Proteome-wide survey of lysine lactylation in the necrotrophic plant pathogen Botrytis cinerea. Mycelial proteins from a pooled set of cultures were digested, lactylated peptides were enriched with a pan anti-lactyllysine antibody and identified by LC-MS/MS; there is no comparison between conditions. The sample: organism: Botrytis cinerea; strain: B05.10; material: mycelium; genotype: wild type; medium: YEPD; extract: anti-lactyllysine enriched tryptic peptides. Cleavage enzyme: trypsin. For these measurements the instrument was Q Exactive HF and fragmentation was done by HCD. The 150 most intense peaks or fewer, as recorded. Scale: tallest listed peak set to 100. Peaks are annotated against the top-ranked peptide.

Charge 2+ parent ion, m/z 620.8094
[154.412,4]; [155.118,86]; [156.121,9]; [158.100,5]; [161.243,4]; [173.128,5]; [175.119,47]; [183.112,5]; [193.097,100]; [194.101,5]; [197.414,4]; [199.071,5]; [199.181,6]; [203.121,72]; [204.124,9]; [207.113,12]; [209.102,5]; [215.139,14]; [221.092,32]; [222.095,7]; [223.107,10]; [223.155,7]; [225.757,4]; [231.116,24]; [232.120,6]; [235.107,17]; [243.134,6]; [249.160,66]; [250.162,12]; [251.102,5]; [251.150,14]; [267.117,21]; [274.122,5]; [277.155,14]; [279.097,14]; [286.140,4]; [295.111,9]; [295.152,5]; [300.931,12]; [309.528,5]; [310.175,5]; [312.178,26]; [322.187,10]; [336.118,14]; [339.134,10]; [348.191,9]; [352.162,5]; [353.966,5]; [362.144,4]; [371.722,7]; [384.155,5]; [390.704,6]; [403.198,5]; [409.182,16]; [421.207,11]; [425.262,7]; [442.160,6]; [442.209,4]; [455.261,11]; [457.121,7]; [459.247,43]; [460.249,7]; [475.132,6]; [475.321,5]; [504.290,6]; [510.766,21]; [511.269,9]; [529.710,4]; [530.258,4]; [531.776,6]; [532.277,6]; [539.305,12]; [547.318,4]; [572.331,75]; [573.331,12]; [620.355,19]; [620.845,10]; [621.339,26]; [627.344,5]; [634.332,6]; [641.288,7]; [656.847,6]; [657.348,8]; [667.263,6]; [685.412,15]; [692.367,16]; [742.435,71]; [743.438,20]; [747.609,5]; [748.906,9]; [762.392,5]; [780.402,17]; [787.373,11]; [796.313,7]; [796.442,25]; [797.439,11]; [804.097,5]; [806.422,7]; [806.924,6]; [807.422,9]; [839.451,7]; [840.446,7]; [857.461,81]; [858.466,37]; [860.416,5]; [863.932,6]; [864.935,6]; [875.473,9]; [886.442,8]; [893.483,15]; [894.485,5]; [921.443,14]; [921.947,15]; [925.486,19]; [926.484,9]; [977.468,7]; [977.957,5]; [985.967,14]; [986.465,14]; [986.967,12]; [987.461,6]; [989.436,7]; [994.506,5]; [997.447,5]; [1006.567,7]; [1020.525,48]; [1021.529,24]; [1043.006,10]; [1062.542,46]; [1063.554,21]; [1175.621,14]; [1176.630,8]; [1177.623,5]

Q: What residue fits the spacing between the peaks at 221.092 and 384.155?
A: Measured gap 163.063 versus residue mass 163.063: a match to tyrosine (Y).

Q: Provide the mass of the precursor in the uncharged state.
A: 1239.604 Da, found by subtracting 1.00728 from the m/z and multiplying the difference by 2.

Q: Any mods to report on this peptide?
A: No, none.

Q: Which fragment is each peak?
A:
193.097: a2
857.461: y7
572.331: y4
742.435: y6
1020.525: y8
175.119: y1
459.247: y3
858.466: y7 13C
221.092: b2
312.178: y2
1021.529: y8 13C
510.766: y8++
743.438: y6 13C
685.412: y5
336.118: internal YDG
573.331: y4 13C
511.269: y8++ 13C
460.249: y3 13C
371.722: y6++
222.095: b2 13C
839.451: y7-H2O
442.160: internal YYD
295.152: y2-NH3
194.101: a2 13C
384.155: b3
286.140: internal DGI

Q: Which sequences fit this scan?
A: GYYDGIIFHR (0.99)
Probable co-eluting peptide: VMYLEDDDIAHIHEGSLNIHR/4 at m/z 620.05, with b2 231.116, y3 425.262, y4 539.305, y7 796.442, y8 925.486, y9 1062.542, y10 1175.621